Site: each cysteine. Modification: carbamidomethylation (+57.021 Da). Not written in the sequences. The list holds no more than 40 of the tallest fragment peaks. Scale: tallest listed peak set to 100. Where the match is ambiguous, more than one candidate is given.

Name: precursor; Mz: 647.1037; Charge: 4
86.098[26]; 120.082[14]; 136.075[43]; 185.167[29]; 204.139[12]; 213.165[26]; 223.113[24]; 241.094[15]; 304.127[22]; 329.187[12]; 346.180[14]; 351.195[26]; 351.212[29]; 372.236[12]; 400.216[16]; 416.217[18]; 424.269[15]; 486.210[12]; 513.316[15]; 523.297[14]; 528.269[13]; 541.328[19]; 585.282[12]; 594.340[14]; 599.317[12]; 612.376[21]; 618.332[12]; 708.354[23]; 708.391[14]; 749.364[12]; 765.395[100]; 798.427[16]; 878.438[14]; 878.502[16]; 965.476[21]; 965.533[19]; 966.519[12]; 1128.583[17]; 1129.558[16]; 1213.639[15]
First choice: VLVTGAAGQIAYSLLYSIGNGSVFGK (0.60); alternatively none of these (0.40)
Observed mass: 2584.386 Da
Identified fragments: immonium L/I = 86.10 | immonium F = 120.08 | immonium Y = 136.08 | a2 = 185.17 | y2 = 204.14 | b2 = 213.17 | y7-NH3++ = 346.18 | y3 = 351.21 | b6 = 541.33 | y6 = 594.34 | b7 = 612.38 | y7 = 708.35 | y8 = 765.40 | y11 = 1128.58 | b13-H2O = 1213.64

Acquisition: Organism of origin: Homo sapiens. Sample details: material: induced pluripotent stem cells; strain: 32R1-P32. Proteins were digested with trypsin. The instrument was TripleTOF 5600.